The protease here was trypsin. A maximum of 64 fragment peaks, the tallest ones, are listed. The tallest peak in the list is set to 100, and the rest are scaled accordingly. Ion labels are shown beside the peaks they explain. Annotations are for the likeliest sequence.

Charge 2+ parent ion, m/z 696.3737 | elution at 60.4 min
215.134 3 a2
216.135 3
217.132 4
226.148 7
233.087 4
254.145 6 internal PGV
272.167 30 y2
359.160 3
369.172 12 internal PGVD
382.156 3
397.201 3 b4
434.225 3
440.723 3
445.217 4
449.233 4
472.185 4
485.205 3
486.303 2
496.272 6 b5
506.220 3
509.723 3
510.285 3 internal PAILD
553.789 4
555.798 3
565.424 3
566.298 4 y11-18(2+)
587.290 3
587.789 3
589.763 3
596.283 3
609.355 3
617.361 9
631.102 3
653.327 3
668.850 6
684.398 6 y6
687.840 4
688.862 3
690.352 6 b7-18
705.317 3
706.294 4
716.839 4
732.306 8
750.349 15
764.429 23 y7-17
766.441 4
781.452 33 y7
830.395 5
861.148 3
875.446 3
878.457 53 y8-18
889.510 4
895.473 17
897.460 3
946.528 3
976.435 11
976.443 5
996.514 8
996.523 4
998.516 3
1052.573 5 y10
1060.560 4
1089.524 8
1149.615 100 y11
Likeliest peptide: ELPGVDPAILDPR (0.98)
Modifications: none
Elemental formula: C62H102N16O20
Theoretical neutral mass: 1390.7456 Da
Share of listed intensity explained: 57%
Backbone bonds with an ion: 7 of 12
Observed mass: 1390.733 Da
Cleavage: one end was not made by the enzyme